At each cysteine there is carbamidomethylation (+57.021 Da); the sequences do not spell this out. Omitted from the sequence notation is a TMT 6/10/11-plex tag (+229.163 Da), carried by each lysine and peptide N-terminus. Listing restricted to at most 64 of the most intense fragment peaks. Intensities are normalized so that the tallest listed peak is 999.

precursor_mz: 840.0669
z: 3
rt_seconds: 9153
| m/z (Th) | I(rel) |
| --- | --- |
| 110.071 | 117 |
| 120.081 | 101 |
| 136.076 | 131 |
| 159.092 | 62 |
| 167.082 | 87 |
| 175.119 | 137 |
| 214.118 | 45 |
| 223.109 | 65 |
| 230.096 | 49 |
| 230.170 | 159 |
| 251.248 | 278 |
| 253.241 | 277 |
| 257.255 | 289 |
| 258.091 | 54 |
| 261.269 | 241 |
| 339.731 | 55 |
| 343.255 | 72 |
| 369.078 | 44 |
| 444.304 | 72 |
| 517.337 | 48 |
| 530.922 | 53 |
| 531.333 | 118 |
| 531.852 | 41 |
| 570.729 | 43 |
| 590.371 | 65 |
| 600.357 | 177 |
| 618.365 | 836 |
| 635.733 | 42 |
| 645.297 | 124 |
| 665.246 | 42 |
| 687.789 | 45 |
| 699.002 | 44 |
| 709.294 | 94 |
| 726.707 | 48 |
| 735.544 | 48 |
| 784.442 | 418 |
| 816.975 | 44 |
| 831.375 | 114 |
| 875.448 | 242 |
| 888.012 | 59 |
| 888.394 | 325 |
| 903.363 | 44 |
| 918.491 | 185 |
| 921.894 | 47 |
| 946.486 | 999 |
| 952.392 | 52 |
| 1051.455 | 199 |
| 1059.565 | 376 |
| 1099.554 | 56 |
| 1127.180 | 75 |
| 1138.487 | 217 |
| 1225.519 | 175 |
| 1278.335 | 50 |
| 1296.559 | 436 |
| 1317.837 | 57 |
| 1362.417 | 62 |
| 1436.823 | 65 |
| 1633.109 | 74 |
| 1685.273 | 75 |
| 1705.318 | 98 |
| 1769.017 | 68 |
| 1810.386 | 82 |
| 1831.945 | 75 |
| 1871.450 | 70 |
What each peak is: y1 +R at 175.119 | y6 at 709.294 | y8 +GW at 952.392 | b1 +L at 343.255 | b2 +T at 444.304 | b3 +S at 531.333 | b4 +S at 618.365 | b6 +PC at 875.448 | b7 +A at 946.486 | b8 +L at 1059.565 | y6-CH4SO at 645.297 | y7-CH4SO at 831.375 | y8-CH4SO at 888.394 | y9-CH4SO at 1051.455 | y10-CH4SO at 1138.487 | y11-CH4SO at 1225.519 | y12-CH4SO at 1296.559 | b4-H2O at 600.357 | a4 at 590.371 | a7 at 918.491 | immonium Y at 136.076 | immonium W at 159.092 | cleaved tag at 230.170
Likeliest peptide: LTSSPCALVASSYGWSGNM(ox)ER - 0.99
Modified residues: oxidation on M19
Elemental formula: C104[13C]4H169N28[15N]O36S2
Intensity explained: 59%
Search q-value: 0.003
Residues the ladder does not order: P5-C6, V9-Y13, G14-W15, S16-E20

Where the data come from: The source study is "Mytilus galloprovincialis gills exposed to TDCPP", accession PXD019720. Organism of origin: Mytilus galloprovincialis. Sample details: run type: fraction series; material: gills; mixed conditions: control, solvent control (acetone) and TDCPP 10 µg/L at 7 and 28 days; extract: high pH reversed-phase peptide fraction; fraction: fraction 7. Digestion enzyme: trypsin. Spectra from LTQ Orbitrap Elite.